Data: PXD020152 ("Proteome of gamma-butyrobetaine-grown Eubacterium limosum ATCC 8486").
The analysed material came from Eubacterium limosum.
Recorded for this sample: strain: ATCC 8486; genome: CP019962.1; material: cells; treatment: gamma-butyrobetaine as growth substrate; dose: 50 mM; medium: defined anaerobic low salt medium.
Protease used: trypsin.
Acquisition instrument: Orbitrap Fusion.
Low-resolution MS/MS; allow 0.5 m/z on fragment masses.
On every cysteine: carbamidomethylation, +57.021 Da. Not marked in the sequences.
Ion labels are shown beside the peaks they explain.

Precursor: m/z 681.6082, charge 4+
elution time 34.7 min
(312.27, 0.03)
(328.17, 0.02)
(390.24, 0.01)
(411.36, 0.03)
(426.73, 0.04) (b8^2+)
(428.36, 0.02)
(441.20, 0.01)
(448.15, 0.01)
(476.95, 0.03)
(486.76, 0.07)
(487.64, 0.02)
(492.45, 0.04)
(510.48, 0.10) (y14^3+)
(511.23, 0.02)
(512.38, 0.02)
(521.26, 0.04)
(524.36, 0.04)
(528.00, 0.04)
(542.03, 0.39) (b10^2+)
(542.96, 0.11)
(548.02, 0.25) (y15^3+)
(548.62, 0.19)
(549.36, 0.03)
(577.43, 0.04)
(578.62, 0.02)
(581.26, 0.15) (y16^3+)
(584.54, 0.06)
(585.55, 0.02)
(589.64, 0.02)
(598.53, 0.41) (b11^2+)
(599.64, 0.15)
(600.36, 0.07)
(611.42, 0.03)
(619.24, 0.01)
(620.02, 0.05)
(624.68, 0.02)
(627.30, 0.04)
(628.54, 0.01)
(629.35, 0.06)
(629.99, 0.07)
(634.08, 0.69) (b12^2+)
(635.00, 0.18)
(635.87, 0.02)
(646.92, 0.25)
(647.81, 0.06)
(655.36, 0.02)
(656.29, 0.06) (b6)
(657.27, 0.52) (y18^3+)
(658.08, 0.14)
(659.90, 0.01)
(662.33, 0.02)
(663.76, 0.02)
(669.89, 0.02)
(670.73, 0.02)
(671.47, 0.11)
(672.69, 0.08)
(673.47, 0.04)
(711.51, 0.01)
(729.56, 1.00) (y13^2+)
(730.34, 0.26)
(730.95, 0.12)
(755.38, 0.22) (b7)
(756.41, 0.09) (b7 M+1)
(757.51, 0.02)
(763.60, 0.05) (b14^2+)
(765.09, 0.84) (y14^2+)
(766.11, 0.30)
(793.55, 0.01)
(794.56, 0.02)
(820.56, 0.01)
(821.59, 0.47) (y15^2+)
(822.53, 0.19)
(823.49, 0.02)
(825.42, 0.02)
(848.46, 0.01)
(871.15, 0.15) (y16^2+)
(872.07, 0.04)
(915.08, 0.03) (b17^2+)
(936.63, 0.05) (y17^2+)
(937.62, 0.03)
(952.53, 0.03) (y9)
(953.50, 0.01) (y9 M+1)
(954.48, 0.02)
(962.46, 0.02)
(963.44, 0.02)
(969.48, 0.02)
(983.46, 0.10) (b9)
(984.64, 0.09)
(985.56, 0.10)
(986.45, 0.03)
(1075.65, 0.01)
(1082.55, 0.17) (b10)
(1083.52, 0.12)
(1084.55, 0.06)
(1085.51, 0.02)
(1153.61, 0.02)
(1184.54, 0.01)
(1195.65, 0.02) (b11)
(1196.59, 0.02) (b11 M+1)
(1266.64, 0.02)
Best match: KAVEIDVPMVIAVCDMGGNTVLVHR (confidence 99%)
Modified residues: only the fixed ones
Calculated monoisotopic mass: 2722.3968 Da
Precursor error: +2.5 ppm
Share of listed intensity explained: 59%
Protein: DNA polymerase III subunit delta (B2M23_15980, A0AAC9QWA2)
Protein positions: 21-45
Taxon: Eubacterium limosum
Precursor neutral mass: 2722.404 Da
Order taken from the database: K1-D6, V13-C14, D15-M16, G18-R25